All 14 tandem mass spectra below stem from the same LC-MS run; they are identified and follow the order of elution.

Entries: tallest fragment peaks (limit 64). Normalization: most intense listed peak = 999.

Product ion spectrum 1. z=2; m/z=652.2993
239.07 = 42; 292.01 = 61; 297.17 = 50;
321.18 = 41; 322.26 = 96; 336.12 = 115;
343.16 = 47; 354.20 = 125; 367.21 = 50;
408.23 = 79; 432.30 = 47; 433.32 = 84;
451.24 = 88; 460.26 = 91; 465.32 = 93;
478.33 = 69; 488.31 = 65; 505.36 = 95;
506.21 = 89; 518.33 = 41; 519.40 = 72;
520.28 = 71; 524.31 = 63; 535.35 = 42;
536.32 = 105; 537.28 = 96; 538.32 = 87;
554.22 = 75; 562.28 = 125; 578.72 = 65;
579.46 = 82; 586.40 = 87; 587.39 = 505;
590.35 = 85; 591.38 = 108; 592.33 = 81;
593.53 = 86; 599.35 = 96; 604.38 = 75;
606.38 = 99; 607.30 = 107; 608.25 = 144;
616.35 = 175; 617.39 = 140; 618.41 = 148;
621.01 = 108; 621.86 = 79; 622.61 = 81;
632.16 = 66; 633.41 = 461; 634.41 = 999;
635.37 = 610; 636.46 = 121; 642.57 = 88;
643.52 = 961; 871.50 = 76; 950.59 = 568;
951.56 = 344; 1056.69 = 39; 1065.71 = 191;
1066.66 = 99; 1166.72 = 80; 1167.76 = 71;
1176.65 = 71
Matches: {"HTDPQYEGQTK": "secure"}
Formula: C55H82N16O21 | Monoisotopic mass: 1302.5840 Da | Neutral mass: 1302.584 Da
Assignments: y4 (433.32); y8 (950.59); y9 (1065.71); y10 (1166.72); b2 (239.07); b3 (354.20); b4 (451.24); b7 (871.50); b9 (1056.69); b3-H2O (336.12); y5 or b5-NH3 (562.28); b5 or b10++ (579.46); p-H2O++ (643.52); y8 13C (951.56); y9 13C (1066.66); y10 13C (1167.76)

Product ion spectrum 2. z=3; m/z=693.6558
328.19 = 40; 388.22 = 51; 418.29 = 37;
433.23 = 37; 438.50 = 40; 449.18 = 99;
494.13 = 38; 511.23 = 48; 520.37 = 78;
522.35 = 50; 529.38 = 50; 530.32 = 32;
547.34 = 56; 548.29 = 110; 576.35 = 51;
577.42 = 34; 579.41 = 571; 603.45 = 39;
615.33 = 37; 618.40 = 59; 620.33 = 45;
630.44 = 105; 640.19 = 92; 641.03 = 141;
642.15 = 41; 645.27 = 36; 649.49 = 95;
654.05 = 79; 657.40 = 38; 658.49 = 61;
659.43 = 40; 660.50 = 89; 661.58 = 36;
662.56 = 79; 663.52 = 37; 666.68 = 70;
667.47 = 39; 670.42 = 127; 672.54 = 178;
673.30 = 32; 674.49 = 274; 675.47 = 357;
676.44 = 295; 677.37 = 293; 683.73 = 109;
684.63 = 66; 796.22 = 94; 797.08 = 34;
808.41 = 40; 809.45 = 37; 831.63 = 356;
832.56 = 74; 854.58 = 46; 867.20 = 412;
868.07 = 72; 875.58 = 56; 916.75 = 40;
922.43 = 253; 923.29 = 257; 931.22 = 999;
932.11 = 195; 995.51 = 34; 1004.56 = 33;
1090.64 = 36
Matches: {"AM(+15.99)QAAEQETVEPDTKGETK": "secure"}
Formula: C84H139N23O36S | Monoisotopic mass: 2077.9474 Da | Neutral mass: 2077.946 Da
Assignments: y14++ (796.22); y15++ (831.63); y16++ (867.20); y17++ (931.22); y18+++ (670.42); b4 (418.29); b6 (618.40); y17-NH3++ or y17-H2O++ (922.43)

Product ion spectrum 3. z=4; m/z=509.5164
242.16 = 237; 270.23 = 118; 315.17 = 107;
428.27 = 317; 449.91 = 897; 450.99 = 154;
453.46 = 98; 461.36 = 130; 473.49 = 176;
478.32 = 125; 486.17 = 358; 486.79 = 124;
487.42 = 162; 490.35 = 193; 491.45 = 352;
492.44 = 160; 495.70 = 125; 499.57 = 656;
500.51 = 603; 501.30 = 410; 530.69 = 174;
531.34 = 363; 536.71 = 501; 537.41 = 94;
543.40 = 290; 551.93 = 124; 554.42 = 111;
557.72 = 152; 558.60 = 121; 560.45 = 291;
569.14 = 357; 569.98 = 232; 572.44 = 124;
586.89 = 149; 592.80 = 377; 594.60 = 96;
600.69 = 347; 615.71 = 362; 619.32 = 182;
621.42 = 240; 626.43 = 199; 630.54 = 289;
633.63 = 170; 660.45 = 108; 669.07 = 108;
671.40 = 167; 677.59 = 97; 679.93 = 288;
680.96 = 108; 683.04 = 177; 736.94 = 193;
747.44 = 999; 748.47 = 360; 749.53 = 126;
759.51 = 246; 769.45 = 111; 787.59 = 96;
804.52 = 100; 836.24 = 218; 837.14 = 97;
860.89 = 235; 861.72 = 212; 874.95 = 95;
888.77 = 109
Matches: {"HVKPTNEDSEGGIKDIPAK": "secure"}
Formula: C87H143N25O31 | Monoisotopic mass: 2034.0382 Da | Neutral mass: 2034.036 Da
Assignments: y3 (315.17); y4 (428.27); y5 (543.40); y6 (671.40); y9++ (449.91); y12++ (615.71); y13++ (679.93); y14++ (736.94); y15++ (787.59); y16++ (836.24); y17+++ (600.69); b8++ (461.36); b10++ (569.14); b12++ (626.43); b13++ (683.04); b15++ (804.52); b15+++ (536.71); b16++ (860.89); y11++ or y16+++ (557.72)

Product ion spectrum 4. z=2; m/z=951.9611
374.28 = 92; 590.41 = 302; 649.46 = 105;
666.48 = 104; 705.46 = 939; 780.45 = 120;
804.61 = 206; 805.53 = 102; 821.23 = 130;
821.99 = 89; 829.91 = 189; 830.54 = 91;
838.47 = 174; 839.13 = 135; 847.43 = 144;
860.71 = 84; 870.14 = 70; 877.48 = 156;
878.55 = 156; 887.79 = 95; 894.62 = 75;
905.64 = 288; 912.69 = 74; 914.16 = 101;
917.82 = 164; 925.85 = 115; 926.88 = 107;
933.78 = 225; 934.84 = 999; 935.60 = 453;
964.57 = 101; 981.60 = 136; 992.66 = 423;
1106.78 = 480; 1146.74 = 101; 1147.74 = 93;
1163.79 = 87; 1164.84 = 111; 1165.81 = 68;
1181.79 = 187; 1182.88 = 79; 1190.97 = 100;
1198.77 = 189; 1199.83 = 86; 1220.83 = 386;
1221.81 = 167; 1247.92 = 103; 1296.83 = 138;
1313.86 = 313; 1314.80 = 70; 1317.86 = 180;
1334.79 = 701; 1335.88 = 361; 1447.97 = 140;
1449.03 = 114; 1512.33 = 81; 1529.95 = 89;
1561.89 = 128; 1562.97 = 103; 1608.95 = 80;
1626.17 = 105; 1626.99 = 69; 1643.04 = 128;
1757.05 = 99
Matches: {"LNNNLNNNSTVDSEINK": "secure"}
Formula: C76H127N25O32 | Monoisotopic mass: 1901.9079 Da | Neutral mass: 1901.908 Da
Assignments: y3 (374.28); y5 (590.41); y6 (705.46); y7 (804.61); y8 (905.64); y9 (992.66); y10 (1106.78); y11 (1220.83); y12 (1334.79); y13 (1447.97); y14 (1561.89); b11 (1198.77); b12 (1313.86); b14 (1529.95); b15 (1643.04); b16 (1757.05); y12-NH3 (1317.86); b6-NH3 (666.48); b7-NH3 (780.45); b8-NH3 (894.62); b9-NH3 (981.60); b11-NH3 (1181.79); b12-NH3 (1296.83); y7 13C (805.53); b11-NH3 13C (1182.88); b11 13C (1199.83); y11 13C (1221.81); b12 13C (1314.80); y12 13C (1335.88); y13 13C (1449.03); y14 13C (1562.97)

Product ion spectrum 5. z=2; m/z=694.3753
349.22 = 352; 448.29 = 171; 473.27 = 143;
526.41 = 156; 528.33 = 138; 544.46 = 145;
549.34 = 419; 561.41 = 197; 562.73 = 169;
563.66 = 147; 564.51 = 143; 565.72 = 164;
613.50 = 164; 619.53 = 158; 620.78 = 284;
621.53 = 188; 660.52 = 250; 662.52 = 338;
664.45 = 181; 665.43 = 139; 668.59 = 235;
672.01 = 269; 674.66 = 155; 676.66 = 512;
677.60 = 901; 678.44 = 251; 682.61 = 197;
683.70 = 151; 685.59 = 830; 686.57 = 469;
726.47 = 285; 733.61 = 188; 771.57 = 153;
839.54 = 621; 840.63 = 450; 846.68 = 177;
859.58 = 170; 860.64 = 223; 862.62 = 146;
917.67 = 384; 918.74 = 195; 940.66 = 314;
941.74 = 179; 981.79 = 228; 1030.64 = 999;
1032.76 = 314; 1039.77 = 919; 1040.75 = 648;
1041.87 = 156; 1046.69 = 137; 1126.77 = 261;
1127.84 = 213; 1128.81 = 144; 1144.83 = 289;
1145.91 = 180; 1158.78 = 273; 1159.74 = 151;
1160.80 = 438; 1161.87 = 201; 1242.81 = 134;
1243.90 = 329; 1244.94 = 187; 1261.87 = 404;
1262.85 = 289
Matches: {"TQKPASLLTVSNE": "secure"}
Formula: C59H102N16O22 | Monoisotopic mass: 1386.7355 Da | Neutral mass: 1386.736 Da
Assignments: y3 (349.22); y4 (448.29); y5 (549.34); y6 (662.52); y8 (862.62); y10 (1030.64); y11 (1158.78); b5 (526.41); b6 (613.50); b7 (726.47); b8 (839.54); b9 (940.66); b10 (1039.77); b11 (1126.77); p-H2O++ (685.59); b9 13C (941.74); b10 13C (1040.75); b11 13C (1127.84); y11 13C (1159.74)

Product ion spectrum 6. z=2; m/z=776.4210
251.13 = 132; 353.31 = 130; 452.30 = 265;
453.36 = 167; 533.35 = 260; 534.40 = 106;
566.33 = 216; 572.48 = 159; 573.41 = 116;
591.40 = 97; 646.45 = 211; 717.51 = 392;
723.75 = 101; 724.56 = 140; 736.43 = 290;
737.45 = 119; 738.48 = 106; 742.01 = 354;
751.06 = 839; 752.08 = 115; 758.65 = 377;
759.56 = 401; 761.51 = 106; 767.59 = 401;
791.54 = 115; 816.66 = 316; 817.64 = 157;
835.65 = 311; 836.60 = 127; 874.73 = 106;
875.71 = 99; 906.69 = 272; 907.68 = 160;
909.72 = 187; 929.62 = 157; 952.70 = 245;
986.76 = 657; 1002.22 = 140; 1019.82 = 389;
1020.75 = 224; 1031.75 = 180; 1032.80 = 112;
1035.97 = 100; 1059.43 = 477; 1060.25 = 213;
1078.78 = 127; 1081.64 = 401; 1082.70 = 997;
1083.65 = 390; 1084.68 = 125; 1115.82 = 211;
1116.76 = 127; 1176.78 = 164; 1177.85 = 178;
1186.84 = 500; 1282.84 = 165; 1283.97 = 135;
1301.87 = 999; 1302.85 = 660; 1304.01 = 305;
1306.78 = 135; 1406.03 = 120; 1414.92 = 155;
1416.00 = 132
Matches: {"HLDAEGIVAIGTEVK": "secure"}
Formula: C68H114N18O23 | Monoisotopic mass: 1550.8304 Da | Neutral mass: 1550.827 Da
Assignments: y5 (533.35); y6 (646.45); y7 (717.51); y8 (816.66); y9 (929.62); y10 (986.76); y11 (1115.82); y12 (1186.84); y13 (1301.87); y14 (1414.92); b2 (251.13); b5 (566.33); b7 (736.43); b8 (835.65); b9 (906.69); b10 (1019.82); b12 (1177.85); b13 (1306.78); b14 (1406.03); p-H2O++ (767.59); y5 13C (534.40); b7 13C (737.45); b8 13C (836.60); b9 13C (907.68); b10 13C (1020.75); y11 13C (1116.76); y13 13C (1302.85); y14 13C (1416.00)

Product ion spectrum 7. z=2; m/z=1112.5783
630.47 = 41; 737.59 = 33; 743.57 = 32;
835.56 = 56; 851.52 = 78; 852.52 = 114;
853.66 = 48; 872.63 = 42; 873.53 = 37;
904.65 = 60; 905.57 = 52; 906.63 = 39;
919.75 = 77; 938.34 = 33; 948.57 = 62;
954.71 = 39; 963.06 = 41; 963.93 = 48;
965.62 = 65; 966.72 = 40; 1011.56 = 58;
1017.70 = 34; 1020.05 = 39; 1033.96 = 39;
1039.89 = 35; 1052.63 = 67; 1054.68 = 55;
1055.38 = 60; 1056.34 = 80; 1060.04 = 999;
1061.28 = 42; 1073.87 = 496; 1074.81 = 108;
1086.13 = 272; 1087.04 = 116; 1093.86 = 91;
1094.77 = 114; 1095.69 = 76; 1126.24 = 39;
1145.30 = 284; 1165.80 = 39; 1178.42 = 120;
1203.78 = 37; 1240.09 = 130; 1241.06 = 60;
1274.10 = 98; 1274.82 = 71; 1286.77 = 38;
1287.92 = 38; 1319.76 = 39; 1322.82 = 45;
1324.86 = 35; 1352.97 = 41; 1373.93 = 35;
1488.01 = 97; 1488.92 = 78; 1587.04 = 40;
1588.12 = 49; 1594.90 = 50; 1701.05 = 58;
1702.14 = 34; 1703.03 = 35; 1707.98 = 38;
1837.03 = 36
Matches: {"SVISHNVNSGDEIEILEQLK": "secure"}
Formula: C95H158N26O35 | Monoisotopic mass: 2223.1383 Da | Neutral mass: 2223.142 Da
Assignments: y5 (630.47); y6 (743.57); y7 (872.63); y11 (1286.77); y13 (1488.01); y15 (1701.05); y17++ (963.06); b7 (737.59); b8 (851.52); b9 (938.34); b15 (1594.90); b16 (1707.98); b17 (1837.03); y19-H2O++ (1060.04); y11 13C (1287.92); y13 13C (1488.92); y15 13C (1702.14)

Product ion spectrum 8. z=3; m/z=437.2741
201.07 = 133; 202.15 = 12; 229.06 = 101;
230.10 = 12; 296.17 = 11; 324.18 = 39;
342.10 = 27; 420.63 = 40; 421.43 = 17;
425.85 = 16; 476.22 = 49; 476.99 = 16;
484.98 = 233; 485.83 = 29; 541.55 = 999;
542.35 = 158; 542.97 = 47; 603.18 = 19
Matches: {"DLIQPLEILKK": "probable"}
Formula: C61H108N14O17 | Monoisotopic mass: 1308.8017 Da | Neutral mass: 1308.800 Da
Assignments: y7++ (420.63); y8++ (484.98); y9++ (541.55); b2 (229.06); b3 (342.10); b3-H2O (324.18); a2 (201.07)

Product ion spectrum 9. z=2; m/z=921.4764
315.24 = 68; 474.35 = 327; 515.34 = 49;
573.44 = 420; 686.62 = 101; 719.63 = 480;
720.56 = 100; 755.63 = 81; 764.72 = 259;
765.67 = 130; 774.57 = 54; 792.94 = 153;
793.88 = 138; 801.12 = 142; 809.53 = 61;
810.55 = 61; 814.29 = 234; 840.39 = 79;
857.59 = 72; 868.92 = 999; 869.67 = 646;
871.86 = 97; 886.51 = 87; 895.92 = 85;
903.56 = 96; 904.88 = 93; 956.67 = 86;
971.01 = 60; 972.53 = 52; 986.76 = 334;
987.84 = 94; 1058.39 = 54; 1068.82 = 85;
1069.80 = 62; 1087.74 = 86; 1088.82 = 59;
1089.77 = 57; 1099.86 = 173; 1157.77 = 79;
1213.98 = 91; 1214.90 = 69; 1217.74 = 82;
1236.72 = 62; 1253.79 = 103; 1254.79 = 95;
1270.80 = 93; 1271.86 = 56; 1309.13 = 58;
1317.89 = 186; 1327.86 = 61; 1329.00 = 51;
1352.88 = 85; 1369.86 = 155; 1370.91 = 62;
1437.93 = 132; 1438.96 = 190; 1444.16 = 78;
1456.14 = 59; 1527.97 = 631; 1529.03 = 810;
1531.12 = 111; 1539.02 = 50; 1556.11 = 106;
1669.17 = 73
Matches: {"SKVPLTEMFGYATELR": "probable"}
Formula: C83H132N20O25S | Monoisotopic mass: 1840.9393 Da | Neutral mass: 1840.938 Da
Assignments: y7 (809.53); y8 (956.67); y9 (1087.74); y11 (1317.89); y13 (1527.97); y13++ (764.72); y14++ (814.29); b3 (315.24); b7 (755.63); b8 (886.51); b11 (1253.79); b11-NH3 (1236.72); y9 13C (1088.82); b11 13C (1254.79)

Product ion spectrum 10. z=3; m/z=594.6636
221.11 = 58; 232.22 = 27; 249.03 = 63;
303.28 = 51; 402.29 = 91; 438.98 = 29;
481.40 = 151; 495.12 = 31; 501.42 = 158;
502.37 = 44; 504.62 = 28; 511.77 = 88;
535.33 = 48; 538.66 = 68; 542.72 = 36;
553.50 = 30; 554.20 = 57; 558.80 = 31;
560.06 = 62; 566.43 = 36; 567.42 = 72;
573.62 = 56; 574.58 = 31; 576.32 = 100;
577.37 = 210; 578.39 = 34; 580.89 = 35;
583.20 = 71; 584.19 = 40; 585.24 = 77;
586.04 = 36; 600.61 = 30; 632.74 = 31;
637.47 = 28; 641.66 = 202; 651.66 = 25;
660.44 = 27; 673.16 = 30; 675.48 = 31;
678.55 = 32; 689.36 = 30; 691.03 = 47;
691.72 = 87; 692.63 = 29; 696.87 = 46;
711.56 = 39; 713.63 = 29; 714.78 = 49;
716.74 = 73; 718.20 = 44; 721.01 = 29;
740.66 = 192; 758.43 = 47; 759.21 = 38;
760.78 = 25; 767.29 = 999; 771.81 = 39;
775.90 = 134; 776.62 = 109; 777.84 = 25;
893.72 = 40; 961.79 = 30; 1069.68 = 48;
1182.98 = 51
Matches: {"EDLLNLNQELVVVAGR": "probable"}
Formula: C77H132N22O26 | Monoisotopic mass: 1780.9683 Da | Neutral mass: 1780.969 Da
Assignments: y2 (232.22); y3 (303.28); y4 (402.29); y5 (501.42); y6 (600.61); y7 (713.63); b9 (1069.68); b9++ (535.33); b11++ (641.66); b12++ (691.03); b13++ (740.66); b14++ (775.90); b5-H2O (567.42); b14-H2O++ (767.29); y5 13C (502.37)

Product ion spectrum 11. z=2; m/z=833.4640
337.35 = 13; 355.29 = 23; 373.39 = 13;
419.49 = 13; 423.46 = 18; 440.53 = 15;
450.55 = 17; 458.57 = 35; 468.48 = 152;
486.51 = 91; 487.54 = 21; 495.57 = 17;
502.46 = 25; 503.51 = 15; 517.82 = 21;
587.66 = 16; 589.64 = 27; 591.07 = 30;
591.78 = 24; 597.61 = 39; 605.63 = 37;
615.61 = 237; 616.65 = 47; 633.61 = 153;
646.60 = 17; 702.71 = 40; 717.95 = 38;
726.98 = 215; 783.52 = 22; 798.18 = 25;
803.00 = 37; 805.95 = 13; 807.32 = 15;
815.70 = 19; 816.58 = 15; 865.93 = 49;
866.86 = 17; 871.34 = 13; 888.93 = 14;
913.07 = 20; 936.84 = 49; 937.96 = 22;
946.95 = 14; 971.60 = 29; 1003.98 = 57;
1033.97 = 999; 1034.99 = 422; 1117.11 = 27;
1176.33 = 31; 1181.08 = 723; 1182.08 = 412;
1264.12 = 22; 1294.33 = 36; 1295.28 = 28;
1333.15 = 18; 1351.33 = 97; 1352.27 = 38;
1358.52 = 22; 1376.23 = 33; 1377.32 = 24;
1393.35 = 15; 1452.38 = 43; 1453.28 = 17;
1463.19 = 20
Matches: {"TLTGIFPAYLNALSGK": "secure"}
Formula: C78H124N18O22 | Monoisotopic mass: 1664.9138 Da | Neutral mass: 1664.913 Da
Assignments: y6 (589.64); y8 (865.93); y10 (1033.97); y11 (1181.08); y11++ (591.07); b5 (486.51); b6 (633.61); b13 (1376.23); b14 (1463.19); b5-H2O (468.48); b6-H2O (615.61); a6 (605.63); b5 13C (487.54); b6-H2O 13C (616.65); y8 13C (866.86); y10 13C (1034.99); y11 13C (1182.08); b13 13C (1377.32)

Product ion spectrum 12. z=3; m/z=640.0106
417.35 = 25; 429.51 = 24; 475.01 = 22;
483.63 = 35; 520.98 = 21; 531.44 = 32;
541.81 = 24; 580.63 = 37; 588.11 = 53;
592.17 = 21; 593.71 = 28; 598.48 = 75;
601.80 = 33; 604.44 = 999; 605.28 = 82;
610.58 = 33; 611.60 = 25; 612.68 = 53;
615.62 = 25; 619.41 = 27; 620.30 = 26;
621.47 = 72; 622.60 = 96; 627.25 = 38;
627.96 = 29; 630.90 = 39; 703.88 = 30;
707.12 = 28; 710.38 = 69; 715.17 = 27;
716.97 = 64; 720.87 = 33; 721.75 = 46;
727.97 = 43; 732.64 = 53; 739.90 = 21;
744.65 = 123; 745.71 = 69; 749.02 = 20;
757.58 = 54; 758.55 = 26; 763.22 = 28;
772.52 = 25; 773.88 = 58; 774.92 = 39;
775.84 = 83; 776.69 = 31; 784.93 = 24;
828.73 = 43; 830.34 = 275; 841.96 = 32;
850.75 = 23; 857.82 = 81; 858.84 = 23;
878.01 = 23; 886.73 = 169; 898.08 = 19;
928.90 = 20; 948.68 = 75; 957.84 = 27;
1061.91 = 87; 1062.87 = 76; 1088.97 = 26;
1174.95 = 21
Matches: {"VFDQEITDLLEQNLIK": "probable"}
Formula: C86H140N20O29 | Monoisotopic mass: 1917.0095 Da | Neutral mass: 1917.010 Da
Assignments: y5 (615.62); y6 (744.65); y7 (857.82); y12++ (715.17); b5 (619.41); b6 (732.64); b8 (948.68); b9 (1061.91); b10 (1174.95); b14++ (830.34); b15++ (886.73); y6 13C (745.71); y7 13C (858.84)

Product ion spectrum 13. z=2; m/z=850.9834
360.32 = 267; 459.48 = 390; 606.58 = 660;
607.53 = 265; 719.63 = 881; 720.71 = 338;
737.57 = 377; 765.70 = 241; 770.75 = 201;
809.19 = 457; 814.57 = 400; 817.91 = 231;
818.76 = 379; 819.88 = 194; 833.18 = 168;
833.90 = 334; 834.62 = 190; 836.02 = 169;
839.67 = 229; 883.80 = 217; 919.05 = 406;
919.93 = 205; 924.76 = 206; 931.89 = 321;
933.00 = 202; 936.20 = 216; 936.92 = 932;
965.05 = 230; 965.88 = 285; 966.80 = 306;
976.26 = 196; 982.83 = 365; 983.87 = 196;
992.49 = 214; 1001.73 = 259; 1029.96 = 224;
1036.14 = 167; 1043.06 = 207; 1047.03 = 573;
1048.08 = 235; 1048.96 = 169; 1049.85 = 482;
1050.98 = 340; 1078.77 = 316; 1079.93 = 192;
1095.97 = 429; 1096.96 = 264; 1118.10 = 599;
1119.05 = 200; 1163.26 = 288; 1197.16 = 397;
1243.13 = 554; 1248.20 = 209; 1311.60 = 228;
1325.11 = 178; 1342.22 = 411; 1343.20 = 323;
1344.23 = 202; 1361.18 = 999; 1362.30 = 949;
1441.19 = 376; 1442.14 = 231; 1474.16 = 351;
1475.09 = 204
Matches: {"NLINEADLVLFVVNK": "secure"}
Formula: C78H129N19O23 | Monoisotopic mass: 1699.9509 Da | Neutral mass: 1699.952 Da
Assignments: y3 (360.32); y4 (459.48); y5 (606.58); y6 (719.63); y7 (818.76); y8 (931.89); y9 (1047.03); y10 (1118.10); y12 (1361.18); y13 (1474.16); b7 (770.75); b8 (883.80); b9 (982.83); b10 (1095.97); b11 (1243.13); b12 (1342.22); b13 (1441.19); y9-NH3 (1029.96); b9-NH3 (965.88); b12-NH3 (1325.11); y5 13C (607.53); y6 13C (720.71); y7 13C (819.88); y8 13C (933.00); b9 13C (983.87); y9 13C (1048.08); b10 13C (1096.96); y10 13C (1119.05); b12 13C (1343.20); y12 13C (1362.30); b13 13C (1442.14); y13 13C (1475.09)

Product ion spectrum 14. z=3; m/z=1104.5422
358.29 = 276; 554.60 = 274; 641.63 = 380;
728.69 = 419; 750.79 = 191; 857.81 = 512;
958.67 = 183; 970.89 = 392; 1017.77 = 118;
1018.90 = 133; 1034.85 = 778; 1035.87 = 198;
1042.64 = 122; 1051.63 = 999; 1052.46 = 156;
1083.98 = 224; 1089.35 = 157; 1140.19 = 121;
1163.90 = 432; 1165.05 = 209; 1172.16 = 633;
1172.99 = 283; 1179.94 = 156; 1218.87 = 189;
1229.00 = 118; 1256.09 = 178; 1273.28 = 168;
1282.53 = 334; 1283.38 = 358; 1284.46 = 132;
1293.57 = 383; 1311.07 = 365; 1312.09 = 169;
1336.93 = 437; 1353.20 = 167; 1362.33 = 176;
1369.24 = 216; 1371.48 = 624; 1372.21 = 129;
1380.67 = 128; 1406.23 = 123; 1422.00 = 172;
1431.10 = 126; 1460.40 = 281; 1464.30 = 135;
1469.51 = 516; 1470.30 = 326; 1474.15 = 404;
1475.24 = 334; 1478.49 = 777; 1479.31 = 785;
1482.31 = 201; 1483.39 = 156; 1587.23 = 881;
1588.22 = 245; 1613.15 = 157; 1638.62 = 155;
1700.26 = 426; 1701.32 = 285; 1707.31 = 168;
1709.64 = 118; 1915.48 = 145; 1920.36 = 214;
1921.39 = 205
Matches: {"MFEENVQGVEFYIINTDAQILESSPVPNK": "probable"}
Formula: C148H227N35O49S | Monoisotopic mass: 3310.6068 Da | Neutral mass: 3310.605 Da
Assignments: y5 (554.60); y6 (641.63); y7 (728.69); y8 (857.81); y9 (970.89); y10 (1083.98); y15 (1613.15); b9 (1034.85); b10 (1163.90); b11 (1311.07); b14 (1700.26); b9-NH3 (1017.77); b9 13C (1035.87); b10 13C (1165.05); b11 13C (1312.09); b14 13C (1701.32)

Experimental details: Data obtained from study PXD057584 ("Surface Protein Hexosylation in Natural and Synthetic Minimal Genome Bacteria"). The study covers Mycoplasmoides genitalium G37 and Mycoplasma mycoides subsp. capri str. GM12. Sample details: strain: JCVI-Syn3A; material: membrane-enriched cell fraction; genotype: synthetic minimal genome; medium: SP4 medium with 3 mg/mL maltose; time: stationary phase; extract: trypsin/Lys-C digest, C18 cleanup. The proteins had been digested by trypsin. Data acquired on LTQ Orbitrap Velos Pro. Expect fragment mass errors of up to 0.5 m/z.